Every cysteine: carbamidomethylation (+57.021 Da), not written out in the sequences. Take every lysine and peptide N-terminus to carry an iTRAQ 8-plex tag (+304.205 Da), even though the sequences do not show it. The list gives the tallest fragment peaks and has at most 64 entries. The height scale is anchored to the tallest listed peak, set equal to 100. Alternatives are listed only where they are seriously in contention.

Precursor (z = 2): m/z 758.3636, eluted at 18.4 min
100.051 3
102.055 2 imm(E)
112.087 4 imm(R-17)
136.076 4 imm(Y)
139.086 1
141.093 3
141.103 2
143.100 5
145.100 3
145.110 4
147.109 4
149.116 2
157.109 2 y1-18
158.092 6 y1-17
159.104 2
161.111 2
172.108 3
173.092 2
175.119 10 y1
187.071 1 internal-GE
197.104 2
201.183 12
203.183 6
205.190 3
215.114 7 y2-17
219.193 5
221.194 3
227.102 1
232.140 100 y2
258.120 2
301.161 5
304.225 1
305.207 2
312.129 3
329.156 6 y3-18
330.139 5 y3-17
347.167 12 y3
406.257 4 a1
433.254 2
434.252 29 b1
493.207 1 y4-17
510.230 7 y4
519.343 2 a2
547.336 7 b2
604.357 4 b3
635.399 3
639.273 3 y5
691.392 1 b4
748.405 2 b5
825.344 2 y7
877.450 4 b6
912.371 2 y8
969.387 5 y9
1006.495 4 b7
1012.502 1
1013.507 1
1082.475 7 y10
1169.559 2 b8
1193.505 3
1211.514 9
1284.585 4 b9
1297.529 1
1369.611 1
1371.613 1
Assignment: ELGSGEEYN[Deamidated]GR, confident, 99%
PTMs: deamidation on N9
Formula: C56[13C]7H98N17[15N]O25
Calculated monoisotopic mass: 1514.7156 Da
Intensity explained: 71%
Protein match: Chitinase (MAE_26300, B0JIF4)
Observed mass: 1514.713 Da

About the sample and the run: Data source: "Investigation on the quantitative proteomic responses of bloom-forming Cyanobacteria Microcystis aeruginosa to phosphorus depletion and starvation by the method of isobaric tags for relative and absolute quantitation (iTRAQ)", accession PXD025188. organism=Microcystis aeruginosa. The sample: strain: FACHB-905; material: cells; medium: BG-11 with varied phosphorus; time: 7 days; mixed conditions: phosphorus 5.4 mg/L (2 replicates), 0.054 mg/L (3 replicates), 0 mg/L (3 replicates); fraction: SCX fraction 5. Protein cleavage by trypsin. Mass spectrometer: Q Exactive HF. Fragmentation method: HCD.